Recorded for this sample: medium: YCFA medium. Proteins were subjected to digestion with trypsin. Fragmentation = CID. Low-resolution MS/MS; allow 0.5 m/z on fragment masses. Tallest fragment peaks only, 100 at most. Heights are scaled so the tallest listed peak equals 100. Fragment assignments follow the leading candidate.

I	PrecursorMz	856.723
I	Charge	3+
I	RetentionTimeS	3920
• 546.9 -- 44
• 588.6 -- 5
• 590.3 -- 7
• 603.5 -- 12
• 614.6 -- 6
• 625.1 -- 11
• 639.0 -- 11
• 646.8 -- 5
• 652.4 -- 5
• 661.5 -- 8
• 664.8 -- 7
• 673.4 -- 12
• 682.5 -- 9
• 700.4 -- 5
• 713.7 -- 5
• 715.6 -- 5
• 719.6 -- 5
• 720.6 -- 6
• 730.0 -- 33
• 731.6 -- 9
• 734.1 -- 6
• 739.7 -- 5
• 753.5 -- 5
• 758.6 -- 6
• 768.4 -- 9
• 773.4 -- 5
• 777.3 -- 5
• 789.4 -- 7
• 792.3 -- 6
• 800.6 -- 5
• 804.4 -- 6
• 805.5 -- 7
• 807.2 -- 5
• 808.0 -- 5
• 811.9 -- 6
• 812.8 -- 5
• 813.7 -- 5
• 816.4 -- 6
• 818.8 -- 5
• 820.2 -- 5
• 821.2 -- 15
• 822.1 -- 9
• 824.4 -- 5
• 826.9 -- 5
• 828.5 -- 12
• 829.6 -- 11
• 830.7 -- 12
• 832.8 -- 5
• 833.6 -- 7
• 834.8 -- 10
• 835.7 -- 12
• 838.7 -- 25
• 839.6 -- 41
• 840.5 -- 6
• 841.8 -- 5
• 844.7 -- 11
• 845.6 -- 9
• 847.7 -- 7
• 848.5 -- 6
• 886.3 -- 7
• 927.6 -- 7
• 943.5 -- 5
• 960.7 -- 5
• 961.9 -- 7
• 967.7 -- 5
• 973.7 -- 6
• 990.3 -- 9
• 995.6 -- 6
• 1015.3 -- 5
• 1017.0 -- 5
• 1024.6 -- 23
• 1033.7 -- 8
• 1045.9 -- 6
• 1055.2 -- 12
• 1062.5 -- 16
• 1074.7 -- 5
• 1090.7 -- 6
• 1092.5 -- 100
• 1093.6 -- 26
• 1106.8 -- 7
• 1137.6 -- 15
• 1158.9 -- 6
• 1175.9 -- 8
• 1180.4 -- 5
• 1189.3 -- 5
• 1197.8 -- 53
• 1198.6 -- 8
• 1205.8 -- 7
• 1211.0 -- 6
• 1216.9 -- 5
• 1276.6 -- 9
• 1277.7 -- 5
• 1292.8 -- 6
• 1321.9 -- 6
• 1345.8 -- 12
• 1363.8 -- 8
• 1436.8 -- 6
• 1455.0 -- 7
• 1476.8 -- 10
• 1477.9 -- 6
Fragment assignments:
995.6 y8
1092.5 y9
546.9 y9++
603.5 y10++
768.4 y13++
990.3 y18++
590.3 b5
661.5 b6
1033.7 b10
1276.6 b12
639.0 b12++
682.5 b13++
1476.8 b14
1055.2 b19++
1197.8 b22++
673.4 b13-H2O++
730.0 b14-H2O++
1093.6 y9 M+1
1277.7 b12 M+1
1477.9 b14 M+1
Ranked matches:
1) M(ox)LEEAAGSVEGWSLPEENYEGVR (very strong)
Modifications: oxidation on M1; Formula: C110H166N28O41S; Cleavages seen: 9 of 22; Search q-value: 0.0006; Protein: Phosphomannomutase (SAMN02745229_02790, A0A1M5ZWF3); Position in protein: 424-446; Species: Butyrivibrio fibrisolvens